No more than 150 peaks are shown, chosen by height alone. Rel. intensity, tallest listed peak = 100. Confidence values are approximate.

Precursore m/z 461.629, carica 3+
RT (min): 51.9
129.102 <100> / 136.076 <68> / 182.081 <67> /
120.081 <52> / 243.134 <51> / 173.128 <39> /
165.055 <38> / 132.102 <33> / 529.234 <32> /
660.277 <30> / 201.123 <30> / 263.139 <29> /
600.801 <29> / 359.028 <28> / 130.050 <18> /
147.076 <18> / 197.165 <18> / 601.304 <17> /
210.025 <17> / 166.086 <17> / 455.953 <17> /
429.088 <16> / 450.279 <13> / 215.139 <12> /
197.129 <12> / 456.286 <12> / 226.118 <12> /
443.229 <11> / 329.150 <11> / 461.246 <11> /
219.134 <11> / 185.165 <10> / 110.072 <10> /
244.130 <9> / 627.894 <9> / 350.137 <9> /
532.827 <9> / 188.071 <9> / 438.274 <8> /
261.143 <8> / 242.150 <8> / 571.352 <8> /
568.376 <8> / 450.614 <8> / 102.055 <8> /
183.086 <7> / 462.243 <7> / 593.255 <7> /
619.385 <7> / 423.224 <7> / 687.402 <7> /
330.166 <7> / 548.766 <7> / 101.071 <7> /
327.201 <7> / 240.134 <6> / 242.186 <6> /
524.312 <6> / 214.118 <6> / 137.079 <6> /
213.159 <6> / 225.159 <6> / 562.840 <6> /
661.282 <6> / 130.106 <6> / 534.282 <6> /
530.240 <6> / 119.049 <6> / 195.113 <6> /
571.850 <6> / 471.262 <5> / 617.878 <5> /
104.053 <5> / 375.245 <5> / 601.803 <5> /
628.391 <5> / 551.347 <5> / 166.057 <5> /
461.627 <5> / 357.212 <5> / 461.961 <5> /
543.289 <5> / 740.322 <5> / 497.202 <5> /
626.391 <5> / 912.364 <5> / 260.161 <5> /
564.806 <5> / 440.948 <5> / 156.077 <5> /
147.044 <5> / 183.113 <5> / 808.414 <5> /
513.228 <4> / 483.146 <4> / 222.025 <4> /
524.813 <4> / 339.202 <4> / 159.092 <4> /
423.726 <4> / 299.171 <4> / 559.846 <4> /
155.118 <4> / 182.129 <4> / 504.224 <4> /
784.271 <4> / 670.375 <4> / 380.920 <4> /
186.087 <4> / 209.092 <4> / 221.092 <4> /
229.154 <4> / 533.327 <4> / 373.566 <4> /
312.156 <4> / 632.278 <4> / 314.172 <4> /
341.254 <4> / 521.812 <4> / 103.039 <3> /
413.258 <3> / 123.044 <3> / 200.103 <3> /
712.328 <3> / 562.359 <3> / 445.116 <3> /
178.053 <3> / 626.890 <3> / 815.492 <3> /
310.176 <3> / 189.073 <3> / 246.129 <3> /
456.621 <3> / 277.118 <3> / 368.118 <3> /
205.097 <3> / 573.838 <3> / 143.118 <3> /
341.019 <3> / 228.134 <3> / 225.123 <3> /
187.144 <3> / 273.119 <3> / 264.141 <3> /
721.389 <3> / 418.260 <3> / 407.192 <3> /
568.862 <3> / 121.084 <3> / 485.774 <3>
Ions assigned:
y1: 132.10
y2: 260.16
y6: 687.40
y7: 815.49
y9^2: 521.81
y10^2: 571.35
y11^2: 627.89
b2: 242.19
b3: 341.25
b5: 568.38
b7^2: 413.26
b10^2: 562.36
b11^2: 626.39
y2-18: 242.15
y2-17: 243.13
y3-17: 314.17
y6-17: 670.38
y10-17^2: 562.84
y11-17^2: 619.39
b2-17: 225.16
b4-17: 438.27
b5-17: 551.35
b11-17^2: 617.88
precursor-17^3: 455.95
precursor^3: 461.63
Imm-Q: 101.07
Imm-E: 102.06
precursor-17^3+i: 456.29
precursor-17^3+2i: 456.62
precursor^3+i: 461.96
y10^2+i: 571.85
b11^2+i: 626.89
y11^2+i: 628.39
Call: KIVNLKEKVAQL
Estimated probability: 99%
Not ruled out: none close
PTMs: none
Cleavages seen: 8 of 11
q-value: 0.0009
Cleavage: one end was not made by the enzyme
Order not fixed by the main ion series: N4-L5, K8-A10

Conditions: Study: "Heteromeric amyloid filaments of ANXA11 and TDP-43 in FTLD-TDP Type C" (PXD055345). Organism: Homo sapiens. Conditions of this sample: material: prefrontal cortex, sarkosyl-insoluble filament extract; clinical group: FTLD-TDP type C; extract: sarkosyl-insoluble, chymotrypsin digest; fraction: 1. Enzyme used for proteolysis: chymotrypsin. The spectra come from Q Exactive Plus, and fragmentation was by HCD.